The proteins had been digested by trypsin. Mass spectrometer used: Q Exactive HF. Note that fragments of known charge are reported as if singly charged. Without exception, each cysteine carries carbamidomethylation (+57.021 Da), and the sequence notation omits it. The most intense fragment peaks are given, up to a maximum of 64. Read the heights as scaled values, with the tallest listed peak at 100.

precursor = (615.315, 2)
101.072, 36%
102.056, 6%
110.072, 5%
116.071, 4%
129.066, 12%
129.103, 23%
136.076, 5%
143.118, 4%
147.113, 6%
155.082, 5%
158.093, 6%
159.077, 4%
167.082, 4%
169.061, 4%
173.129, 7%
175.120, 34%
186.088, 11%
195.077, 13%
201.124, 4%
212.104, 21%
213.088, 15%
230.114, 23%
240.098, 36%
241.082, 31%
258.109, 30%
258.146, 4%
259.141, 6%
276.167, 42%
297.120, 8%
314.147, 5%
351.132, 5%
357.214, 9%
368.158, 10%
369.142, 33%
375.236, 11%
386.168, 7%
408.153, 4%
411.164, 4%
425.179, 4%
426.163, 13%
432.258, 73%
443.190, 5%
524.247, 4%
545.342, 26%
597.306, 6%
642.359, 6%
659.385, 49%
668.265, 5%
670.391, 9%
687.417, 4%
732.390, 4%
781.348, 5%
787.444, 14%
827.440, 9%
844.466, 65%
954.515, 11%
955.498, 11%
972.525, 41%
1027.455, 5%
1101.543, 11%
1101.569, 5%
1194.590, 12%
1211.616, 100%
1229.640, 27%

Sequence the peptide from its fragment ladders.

Precursor record: m/z 615.315 | charge 2+ | neutral mass 1228.615 Da.

Start at 19.018 (water plus a proton) and follow the y series from the C-terminus:
y1 175.120: +156.102 = R
y2 276.167: +101.047 = T
y3 375.236: +99.069 = V
y4 432.258: +57.022 = G
y5 545.342: +113.084 = L/I
y6 659.385: +114.043 = N
y7 787.444: +128.059 = Q
y8 844.466: +57.022 = G
y9 972.525: +128.059 = Q
y10 1101.569: +129.044 = E
From: last y ion; to: whole peptide (MH+); difference: 128.05 = Q

b ladder, read from the N-terminal end, beginning with a proton (1.007):
b2 258.109: +257.102 = possibly A + W, or C(+57.02) + P, or E + Q (order not shown)
b3 386.168: +128.059 = Q
b4 443.190: +57.022 = G

Result: QEQGQNLGVTR, 1228.616 Da (calculated). The masses do not tell L from I, so that choice is not read from the ladders.

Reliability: 99%
Peak assignments: 101.072 (a1), 102.056 (Imm-E), 158.093 (y1-NH3), 173.129 (VT-CO internal), 175.120 (y1), 186.088 (QG internal), 201.124 (VT internal), 230.114 (a2), 240.098 (b2-H2O), 241.082 (b2-NH3), 258.109 (b2), 258.146 (GVT internal), 259.141 (y2-NH3), 276.167 (y2), 314.147 (QGQ internal), 368.158 (b3-H2O), 369.142 (b3-NH3), 375.236 (y3), 386.168 (b3), 425.179 (b4-H2O), 426.163 (b4-NH3), 432.258 (y4), 443.190 (b4), 545.342 (y5), 642.359 (y6-NH3), 659.385 (y6), 668.265 (b6-NH3), 781.348 (b7-NH3), 787.444 (y7), 827.440 (y8-NH3), 844.466 (y8), 954.515 (y9-H2O), 955.498 (y9-NH3), 972.525 (y9), 1101.569 (y10)